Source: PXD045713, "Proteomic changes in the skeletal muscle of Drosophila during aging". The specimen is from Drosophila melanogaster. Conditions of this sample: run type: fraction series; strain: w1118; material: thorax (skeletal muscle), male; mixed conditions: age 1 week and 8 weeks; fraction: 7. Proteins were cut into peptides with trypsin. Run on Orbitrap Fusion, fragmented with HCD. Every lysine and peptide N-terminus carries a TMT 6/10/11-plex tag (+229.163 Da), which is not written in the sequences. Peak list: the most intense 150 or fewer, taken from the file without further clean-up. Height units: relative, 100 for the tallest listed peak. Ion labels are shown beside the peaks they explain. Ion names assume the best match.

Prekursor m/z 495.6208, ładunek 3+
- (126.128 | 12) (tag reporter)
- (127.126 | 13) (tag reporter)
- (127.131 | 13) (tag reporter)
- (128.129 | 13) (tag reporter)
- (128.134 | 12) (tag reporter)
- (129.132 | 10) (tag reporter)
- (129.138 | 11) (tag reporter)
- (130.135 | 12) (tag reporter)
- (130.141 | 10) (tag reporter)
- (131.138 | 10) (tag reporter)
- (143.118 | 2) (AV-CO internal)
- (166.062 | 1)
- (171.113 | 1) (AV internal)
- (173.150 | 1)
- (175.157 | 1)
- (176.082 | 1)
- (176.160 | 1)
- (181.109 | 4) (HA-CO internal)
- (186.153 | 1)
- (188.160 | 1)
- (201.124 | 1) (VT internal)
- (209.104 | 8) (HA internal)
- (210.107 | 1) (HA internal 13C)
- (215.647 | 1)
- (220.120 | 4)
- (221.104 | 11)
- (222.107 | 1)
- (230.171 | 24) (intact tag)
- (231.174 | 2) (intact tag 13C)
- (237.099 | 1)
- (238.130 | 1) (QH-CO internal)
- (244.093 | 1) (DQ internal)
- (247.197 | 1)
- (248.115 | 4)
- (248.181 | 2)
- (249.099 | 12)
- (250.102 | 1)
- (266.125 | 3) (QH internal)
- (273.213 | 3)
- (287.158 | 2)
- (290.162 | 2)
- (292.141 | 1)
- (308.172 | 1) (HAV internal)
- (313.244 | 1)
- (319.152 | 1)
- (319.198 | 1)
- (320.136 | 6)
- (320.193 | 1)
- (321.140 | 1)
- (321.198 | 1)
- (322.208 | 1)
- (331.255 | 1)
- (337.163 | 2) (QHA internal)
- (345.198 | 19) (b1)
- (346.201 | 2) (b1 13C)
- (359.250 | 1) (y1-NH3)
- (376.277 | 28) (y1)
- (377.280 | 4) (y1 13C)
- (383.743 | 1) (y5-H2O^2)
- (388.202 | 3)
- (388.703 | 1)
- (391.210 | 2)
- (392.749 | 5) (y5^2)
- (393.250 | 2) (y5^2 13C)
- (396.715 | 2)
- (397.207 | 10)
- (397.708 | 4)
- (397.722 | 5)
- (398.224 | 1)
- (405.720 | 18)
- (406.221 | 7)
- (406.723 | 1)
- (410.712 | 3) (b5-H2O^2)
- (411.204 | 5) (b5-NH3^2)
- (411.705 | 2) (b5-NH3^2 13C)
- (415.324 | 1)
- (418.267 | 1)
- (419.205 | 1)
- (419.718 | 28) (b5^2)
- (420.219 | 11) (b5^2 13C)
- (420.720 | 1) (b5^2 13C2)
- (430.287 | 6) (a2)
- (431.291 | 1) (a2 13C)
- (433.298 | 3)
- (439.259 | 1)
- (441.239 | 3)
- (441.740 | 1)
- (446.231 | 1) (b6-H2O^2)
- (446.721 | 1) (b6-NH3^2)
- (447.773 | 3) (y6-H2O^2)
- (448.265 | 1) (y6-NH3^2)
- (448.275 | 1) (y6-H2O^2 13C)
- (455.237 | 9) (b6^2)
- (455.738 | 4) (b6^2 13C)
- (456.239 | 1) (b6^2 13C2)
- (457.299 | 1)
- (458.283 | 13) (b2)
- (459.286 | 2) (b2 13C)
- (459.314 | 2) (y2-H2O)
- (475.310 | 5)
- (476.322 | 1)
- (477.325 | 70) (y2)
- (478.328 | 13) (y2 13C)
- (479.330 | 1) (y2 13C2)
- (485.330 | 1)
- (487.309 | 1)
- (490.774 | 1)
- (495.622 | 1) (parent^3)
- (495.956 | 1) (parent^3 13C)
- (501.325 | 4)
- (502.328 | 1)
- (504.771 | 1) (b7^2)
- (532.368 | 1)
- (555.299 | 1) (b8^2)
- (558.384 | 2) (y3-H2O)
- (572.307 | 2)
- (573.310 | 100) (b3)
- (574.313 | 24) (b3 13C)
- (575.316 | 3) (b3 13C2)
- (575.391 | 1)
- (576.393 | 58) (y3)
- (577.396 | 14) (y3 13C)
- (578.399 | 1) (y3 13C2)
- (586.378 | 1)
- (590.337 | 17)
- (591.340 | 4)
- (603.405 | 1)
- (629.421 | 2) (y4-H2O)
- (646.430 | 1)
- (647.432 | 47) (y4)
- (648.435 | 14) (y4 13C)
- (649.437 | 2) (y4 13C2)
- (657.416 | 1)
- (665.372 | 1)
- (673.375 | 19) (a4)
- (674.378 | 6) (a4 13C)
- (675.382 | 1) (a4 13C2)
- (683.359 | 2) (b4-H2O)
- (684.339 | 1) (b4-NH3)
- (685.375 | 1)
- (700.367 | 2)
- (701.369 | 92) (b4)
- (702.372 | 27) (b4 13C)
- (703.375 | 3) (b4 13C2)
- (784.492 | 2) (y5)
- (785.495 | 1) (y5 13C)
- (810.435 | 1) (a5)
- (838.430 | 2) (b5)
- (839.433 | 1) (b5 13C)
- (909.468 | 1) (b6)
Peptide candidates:
- DIDQHAVTK, probability 0.99
Modified residues: only the fixed ones; Molecular formula: C59[13C]8H111N15[15N]2O20; Theoretical neutral mass: 1483.8400 Da; Share of listed intensity explained: 83%; Cleavages seen: 8 of 8; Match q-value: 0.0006; Protein match: Small ribosomal subunit protein eS19A (RpS19a, P39018); Location: 8-16